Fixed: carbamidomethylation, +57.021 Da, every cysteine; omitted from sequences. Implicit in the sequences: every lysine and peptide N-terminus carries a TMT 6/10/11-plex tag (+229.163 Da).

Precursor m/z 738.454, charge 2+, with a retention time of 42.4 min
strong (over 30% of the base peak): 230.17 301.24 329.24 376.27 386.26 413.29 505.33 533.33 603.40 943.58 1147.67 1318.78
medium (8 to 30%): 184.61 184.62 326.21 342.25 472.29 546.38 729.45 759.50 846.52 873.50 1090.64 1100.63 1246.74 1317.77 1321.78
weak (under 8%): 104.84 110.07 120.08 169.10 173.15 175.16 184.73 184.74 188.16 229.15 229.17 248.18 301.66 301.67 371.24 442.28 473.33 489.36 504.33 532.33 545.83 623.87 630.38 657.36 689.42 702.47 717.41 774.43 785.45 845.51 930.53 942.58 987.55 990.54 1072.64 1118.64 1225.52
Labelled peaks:
m/z 376.27: y(1)
m/z 489.36: y(2)
m/z 546.38: y(3)
m/z 603.40: y(4)
m/z 702.47: y(5)
m/z 759.50: y(6)
m/z 846.52: y(7)
m/z 943.58: y(8)
m/z 472.29: y(8) 2+
m/z 1090.64: y(9)
m/z 545.83: y(9) 2+
m/z 1147.67: y(10)
m/z 329.24: b(1)
m/z 386.26: b(2)
m/z 533.33: b(3)
m/z 630.38: b(4)
m/z 717.41: b(5)
m/z 774.43: b(6)
m/z 873.50: b(7)
m/z 930.53: b(8)
m/z 987.55: b(9)
m/z 1100.63: b(10)
m/z 1072.64: y(9)-H2O
m/z 301.24: a(1)
m/z 505.33: a(3)
m/z 689.42: a(5)
m/z 845.51: a(7)
m/z 729.45: p-H2O 2+
m/z 120.08: immonium F
m/z 230.17: whole tag
Ranking:
#1 VGFPSGVGGLK | 0.99
Mods: only the fixed ones | Calculated monoisotopic mass: 1474.8913 Da | Share of listed intensity explained: 72% | Bonds covered: 10 of 10 | Protein match: Cell division protein FtsA (ftsA, A0A6P1ZMZ6) | Protein's organism: Oceanidesulfovibrio marinus | Measured neutral mass: 1474.893 Da | Order not fixed by the main ion series: none

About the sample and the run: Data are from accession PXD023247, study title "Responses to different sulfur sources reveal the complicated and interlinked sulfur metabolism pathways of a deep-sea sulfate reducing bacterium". In terms of species, the sample is from Oceanidesulfovibrio marinus. Recorded for this sample: run type: fraction series; strain: CS1; material: cells. Proteins were cut into peptides with trypsin. Measured on Q Exactive Plus (HCD).